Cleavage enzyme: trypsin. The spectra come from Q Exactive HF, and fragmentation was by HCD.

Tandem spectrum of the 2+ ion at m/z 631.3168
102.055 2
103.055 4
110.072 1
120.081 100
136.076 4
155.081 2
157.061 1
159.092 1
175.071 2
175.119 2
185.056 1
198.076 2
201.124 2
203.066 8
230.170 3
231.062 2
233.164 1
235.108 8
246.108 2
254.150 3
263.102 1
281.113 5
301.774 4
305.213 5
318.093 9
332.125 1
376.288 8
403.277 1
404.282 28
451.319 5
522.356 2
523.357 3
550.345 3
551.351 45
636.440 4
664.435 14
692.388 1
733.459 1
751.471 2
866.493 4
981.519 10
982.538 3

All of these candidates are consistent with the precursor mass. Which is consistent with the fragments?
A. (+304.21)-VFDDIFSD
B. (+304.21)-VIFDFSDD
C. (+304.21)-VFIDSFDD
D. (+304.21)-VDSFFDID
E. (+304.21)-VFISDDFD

Option E: (+304.21)-VFISDDFD.

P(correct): 99%
Assignments: 120.08 is F immonium; 175.07 is int SD-CO; 185.06 is int SD-H2O; 201.12 is int IS; 203.07 is int SD; 231.06 is int DD; 263.10 is y2-H2O; 281.11 is y2; 305.21 is intact tag; 318.09 is int SDD; 376.29 is a1; 404.28 is b1; 523.36 is a2; 551.35 is b2; 636.44 is a3; 664.44 is b3; 733.46 is b4-H2O; 751.47 is b4; 866.49 is b5; 981.52 is b6